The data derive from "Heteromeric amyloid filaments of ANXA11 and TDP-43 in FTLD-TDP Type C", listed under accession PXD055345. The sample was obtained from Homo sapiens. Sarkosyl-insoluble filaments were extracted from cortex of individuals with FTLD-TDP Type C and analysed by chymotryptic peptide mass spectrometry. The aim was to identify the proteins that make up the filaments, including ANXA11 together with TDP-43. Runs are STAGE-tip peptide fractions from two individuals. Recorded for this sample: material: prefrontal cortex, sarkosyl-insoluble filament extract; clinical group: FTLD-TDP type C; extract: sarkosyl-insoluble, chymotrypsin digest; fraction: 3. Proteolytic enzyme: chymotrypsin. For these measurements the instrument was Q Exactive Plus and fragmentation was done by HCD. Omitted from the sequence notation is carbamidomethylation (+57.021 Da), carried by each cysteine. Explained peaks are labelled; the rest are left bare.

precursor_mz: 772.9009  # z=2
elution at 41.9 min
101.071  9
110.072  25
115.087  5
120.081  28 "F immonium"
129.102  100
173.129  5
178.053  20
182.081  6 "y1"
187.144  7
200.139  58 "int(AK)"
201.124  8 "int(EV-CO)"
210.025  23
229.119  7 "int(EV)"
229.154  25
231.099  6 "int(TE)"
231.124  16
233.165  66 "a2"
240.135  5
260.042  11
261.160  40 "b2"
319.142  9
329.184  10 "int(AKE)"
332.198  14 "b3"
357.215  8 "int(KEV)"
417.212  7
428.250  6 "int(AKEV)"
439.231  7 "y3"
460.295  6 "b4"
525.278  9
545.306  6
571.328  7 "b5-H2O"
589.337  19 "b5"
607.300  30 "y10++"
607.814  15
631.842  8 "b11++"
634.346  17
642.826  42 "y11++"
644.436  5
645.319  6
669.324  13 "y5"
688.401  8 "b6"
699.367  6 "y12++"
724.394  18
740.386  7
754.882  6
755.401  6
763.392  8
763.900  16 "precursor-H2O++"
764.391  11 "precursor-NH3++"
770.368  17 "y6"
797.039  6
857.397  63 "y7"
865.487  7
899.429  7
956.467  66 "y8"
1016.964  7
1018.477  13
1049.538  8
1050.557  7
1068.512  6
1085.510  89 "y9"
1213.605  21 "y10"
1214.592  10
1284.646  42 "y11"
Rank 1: FIAKEVSTTERTY [0.99]
Molecular formula: C69H109N17O23; Theoretical neutral mass: 1543.7882 Da; Error: -0.6 ppm; Intensity explained: 62%; Backbone bonds with an ion: 11 of 12; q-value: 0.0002; From protein: FERM, ARHGEF and pleckstrin domain-containing protein 1 (FARP1, Q9Y4F1); Residues: 543-555; Taxon: Homo sapiens; Measured neutral mass: 1543.787 Da; Order not fixed by the main ion series: T9-E10